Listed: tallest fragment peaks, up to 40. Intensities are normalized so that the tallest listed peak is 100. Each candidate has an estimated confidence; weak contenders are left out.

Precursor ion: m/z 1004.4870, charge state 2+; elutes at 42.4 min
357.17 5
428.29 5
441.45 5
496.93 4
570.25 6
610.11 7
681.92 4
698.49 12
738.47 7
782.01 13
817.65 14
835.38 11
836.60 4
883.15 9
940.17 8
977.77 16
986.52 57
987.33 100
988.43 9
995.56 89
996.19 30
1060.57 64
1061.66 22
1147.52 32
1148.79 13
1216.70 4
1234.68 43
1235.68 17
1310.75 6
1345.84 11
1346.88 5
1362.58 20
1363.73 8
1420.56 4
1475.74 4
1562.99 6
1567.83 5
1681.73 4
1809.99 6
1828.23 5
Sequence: ENMASLQSSPQHQELFR[Label:13C(6)]
Estimated probability: 0.99
Modifications: a heavy SILAC label on R17; Chemical formula: C78[13C]6H132N26O29S; Calculated monoisotopic mass: 2006.9576 Da; Backbone bonds with an ion: 13 of 16; Residues whose order the peaks leave open: P10-Q11, L15-R17
Labelled peaks: 357.17 is b3-H2O | 428.29 is b4-H2O | 441.45 is y3 | 570.25 is y4 | 681.92 is y11++ | 698.49 is y5 | 738.47 is y12++ | 782.01 is y13++ | 817.65 is y14++ | 835.38 is y6 | 883.15 is y15++ | 940.17 is y16++ | 995.56 is prec-H2O++ | 1060.57 is y8 | 1061.66 is y8 isotope | 1147.52 is y9 | 1216.70 is y10-H2O | 1234.68 is y10 | 1235.68 is y10 isotope | 1310.75 is b12 | 1362.58 is y11 | 1363.73 is y11 isotope | 1420.56 is b13-H2O | 1475.74 is y12 | 1562.99 is y13 | 1567.83 is b14 | 1809.99 is b16-H2O

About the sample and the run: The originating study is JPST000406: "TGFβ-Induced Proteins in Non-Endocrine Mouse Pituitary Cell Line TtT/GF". Organism of origin: Mus musculus. Sample details: strain: TtT/GF; material: cultured cells; silac mix: vehicle (light) and TGFβ (heavy); fraction: fraction 8. The enzyme used for digestion was trypsin. Measured on LTQ Orbitrap. Fragment masses are of low resolution, good to about 0.5 m/z.